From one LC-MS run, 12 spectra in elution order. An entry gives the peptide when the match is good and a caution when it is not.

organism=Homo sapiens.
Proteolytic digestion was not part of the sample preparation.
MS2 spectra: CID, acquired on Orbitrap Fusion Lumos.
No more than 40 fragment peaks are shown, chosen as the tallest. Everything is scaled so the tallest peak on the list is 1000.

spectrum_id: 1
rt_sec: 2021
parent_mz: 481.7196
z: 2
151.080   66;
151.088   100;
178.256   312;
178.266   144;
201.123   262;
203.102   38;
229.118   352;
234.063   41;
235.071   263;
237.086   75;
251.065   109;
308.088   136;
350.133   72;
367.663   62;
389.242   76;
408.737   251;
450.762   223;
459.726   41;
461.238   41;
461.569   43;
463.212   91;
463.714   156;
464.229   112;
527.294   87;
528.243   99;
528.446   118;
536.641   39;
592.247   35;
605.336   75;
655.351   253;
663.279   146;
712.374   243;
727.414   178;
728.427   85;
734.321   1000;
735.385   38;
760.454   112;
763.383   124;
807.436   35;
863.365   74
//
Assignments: -
Possible sequences: no peptide assigned

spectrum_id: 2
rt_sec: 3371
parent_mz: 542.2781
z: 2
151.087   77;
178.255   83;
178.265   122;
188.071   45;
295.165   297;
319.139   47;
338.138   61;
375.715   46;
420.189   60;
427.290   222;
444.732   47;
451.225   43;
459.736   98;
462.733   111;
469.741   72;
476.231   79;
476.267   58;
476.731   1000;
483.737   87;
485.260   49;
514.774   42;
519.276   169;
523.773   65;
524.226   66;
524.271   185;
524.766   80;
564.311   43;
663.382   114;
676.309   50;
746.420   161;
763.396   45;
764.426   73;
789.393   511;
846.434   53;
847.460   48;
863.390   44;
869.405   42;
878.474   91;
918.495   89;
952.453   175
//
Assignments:
338.138	y3 +TAM(+15.99)
451.225	y4 +I
564.311	y5 +L
746.420	b6
847.460	b7 +T
918.495	b8 +A
459.736	y8-H2O++
Possible sequences:
1. FRTDLITAM(+15.99) 80%
2. none of these 20%

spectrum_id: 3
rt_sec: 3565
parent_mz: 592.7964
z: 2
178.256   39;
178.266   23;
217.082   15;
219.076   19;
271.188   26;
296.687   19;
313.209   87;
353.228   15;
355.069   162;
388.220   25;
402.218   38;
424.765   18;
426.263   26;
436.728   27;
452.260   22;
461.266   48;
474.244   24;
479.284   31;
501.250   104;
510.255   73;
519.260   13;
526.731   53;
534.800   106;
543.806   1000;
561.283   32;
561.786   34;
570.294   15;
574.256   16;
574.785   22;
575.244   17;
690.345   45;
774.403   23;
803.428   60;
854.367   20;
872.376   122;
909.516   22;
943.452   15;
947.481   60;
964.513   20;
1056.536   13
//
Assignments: -
Possible sequences: unidentified

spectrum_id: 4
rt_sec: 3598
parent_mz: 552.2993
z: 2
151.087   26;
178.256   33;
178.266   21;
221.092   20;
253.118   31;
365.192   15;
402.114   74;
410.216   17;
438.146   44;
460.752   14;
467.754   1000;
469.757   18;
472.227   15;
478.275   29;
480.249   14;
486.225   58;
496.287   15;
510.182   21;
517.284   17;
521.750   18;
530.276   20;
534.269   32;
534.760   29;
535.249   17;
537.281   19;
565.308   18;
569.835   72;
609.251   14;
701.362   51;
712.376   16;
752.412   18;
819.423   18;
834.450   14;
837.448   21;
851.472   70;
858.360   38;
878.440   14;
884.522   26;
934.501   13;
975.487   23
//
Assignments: -
Possible sequences: unknown

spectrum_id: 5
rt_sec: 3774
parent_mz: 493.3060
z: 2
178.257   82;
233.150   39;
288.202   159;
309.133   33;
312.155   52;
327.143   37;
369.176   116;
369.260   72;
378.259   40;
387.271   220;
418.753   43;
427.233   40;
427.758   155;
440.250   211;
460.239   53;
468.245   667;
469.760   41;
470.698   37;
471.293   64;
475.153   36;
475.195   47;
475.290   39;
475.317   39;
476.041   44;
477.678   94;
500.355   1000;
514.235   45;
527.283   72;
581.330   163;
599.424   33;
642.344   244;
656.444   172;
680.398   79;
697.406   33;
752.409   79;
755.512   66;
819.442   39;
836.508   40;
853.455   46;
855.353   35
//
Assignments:
288.202	y2 +RL
387.271	y3 +V
500.355	y4 +L
599.424	y5 +V
656.444	y6 +G
427.758	b8++
369.260	y3-H2O
312.155	b3-H2O
369.176	b4-H2O
468.245	b5-H2O
581.330	b6-H2O
680.398	b7-H2O
418.753	b8-H2O++
Possible sequences:
1. DTIGVLVRL 99%
Elemental formula: C44H80N12O13
Calculated mass: 984.5968 Da
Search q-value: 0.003

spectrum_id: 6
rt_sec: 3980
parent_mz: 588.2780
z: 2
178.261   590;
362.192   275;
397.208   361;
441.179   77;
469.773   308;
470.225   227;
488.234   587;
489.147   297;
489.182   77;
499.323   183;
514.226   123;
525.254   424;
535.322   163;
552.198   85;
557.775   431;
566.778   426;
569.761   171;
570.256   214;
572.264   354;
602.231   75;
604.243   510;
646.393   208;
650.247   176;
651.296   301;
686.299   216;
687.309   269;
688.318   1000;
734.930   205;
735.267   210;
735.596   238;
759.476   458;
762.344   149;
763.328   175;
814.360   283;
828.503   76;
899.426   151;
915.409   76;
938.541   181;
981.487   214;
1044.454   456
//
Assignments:
362.192	y3 +TEI
525.254	y4 +Y
688.318	y5 +Y
488.234	b5
651.296	b6 +Y
814.360	b7 +Y
915.409	b8 +T
1044.454	b9 +E
470.225	b5-H2O
Possible sequences:
1. ETSGIYYTEI 98%
Elemental formula: C53H78N10O20
Calculated mass: 1174.5394 Da
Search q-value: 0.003

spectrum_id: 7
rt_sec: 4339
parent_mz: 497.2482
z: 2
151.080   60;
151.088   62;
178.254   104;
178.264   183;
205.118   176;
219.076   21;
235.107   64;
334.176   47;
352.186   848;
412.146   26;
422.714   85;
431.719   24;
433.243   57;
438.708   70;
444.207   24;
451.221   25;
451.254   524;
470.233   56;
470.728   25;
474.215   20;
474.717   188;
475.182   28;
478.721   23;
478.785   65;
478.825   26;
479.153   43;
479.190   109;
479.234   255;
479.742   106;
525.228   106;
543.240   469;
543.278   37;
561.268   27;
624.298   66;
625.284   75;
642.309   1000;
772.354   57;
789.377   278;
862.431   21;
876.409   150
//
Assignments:
205.118	y2 +SV
352.186	y3 +F
451.254	y4 +V
543.240	b5
642.309	b6 +V
789.377	b7 +F
876.409	b8 +S
334.176	y3-H2O
433.243	y4-H2O
412.146	b4-H2O
525.228	b5-H2O
624.298	b6-H2O
625.284	b6-NH3
772.354	b7-NH3
235.107	internal-FS
Possible sequences:
1. EANDIVFSV 95%
Elemental formula: C44H68N10O16
Calculated mass: 992.4815 Da
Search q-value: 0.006

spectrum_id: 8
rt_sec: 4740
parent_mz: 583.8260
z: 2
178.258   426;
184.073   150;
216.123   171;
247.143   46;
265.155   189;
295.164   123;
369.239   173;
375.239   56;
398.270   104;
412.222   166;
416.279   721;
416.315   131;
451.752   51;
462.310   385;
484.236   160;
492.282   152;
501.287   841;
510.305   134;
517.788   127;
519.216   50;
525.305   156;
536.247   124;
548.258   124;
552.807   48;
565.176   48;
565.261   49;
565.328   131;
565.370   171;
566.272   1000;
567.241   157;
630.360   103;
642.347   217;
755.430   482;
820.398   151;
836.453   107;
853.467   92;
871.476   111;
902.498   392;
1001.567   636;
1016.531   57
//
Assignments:
265.155	y2 +VF
412.222	y3 +F
525.305	y4 +I
836.453	y7 +PDV
642.347	b6
755.430	b7 +I
902.498	b8 +F
451.752	b8++
1001.567	b9 +V
501.287	b9++
247.143	y2-H2O
492.282	b9-H2O++
Possible sequences:
1. KTTPDVIFVF 95%
Elemental formula: C57H87N11O15
Calculated mass: 1165.6383 Da
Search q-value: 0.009

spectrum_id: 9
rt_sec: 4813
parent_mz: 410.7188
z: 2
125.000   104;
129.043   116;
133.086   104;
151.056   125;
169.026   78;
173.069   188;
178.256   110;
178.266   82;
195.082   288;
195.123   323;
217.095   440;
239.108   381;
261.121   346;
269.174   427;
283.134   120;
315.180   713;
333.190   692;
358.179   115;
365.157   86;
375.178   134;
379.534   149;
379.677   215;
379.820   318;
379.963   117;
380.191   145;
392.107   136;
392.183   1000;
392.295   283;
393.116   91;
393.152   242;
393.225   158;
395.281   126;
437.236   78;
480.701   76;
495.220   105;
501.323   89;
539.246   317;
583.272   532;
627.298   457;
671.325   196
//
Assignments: -
Possible sequences: unassigned

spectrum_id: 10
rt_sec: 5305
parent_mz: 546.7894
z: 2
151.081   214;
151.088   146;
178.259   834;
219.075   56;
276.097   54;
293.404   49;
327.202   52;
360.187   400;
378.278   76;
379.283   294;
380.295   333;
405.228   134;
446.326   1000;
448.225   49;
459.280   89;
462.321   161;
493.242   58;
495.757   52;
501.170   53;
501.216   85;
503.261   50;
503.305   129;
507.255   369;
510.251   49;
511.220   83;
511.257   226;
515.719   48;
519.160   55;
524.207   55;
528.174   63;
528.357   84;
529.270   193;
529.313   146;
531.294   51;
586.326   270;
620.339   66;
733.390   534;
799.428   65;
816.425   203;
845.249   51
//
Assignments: -
Possible sequences: no peptide assigned

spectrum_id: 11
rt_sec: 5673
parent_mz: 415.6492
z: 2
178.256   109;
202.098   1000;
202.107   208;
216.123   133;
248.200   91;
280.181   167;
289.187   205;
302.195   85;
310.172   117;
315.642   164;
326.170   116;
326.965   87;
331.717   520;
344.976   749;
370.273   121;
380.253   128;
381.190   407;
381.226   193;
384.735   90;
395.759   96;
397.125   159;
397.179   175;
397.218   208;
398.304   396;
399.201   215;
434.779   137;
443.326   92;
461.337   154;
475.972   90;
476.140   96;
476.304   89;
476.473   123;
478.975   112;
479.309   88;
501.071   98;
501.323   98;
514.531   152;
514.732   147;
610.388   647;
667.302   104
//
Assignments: -
Possible sequences: no confident match

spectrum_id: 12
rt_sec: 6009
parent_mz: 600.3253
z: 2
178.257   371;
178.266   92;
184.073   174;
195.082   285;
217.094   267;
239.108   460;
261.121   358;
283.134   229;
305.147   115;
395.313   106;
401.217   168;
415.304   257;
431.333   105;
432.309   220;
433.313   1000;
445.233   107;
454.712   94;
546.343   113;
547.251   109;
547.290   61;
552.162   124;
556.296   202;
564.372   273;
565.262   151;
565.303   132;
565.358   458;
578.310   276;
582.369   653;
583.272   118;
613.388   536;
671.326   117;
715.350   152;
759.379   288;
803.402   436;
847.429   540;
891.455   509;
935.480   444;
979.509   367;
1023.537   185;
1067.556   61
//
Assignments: -
Possible sequences: unidentified